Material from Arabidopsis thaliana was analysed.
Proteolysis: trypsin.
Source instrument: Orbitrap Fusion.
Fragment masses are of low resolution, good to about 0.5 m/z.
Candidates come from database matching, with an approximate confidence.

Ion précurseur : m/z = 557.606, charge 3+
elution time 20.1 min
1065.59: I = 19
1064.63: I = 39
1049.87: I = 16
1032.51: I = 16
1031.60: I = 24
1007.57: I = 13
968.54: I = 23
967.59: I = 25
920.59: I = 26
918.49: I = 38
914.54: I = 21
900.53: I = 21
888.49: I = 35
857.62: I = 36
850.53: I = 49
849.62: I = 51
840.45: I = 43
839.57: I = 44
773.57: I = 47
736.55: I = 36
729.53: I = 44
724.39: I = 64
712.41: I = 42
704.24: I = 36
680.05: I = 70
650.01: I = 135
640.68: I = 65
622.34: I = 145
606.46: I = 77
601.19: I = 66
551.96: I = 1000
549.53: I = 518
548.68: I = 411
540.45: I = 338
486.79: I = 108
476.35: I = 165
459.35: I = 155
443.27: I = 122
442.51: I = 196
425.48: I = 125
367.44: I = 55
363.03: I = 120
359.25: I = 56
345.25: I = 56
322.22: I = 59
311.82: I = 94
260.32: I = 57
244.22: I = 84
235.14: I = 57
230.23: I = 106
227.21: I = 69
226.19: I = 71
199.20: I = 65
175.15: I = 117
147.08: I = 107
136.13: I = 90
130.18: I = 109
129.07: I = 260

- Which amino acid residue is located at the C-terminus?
  Arginine (R)

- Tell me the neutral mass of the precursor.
  First m/z − 1.00728, then × 3: 1669.796 Da.

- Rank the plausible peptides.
  EDKPHGSAGGLYHFR, probability 0.99

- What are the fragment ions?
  [(136.13, "imm(Y)"), (175.15, "y1+"), (230.23, "y3++"), (311.82, "y4++"), (322.22, "y2+"), (345.25, "a3+"), (425.48, "y7++"), (459.35, "y3+"), (476.35, "y13+++"), (551.96, "precursor-H2O+++"), (622.34, "y4+"), (650.01, "y12++"), (849.62, "y7+"), (918.49, "b10-H2O+"), (920.59, "y8+"), (1007.57, "y9+"), (1031.60, "b11-H2O+"), (1064.63, "y10+"), (1065.59, "y10+ M+1")]

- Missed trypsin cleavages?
  There are none.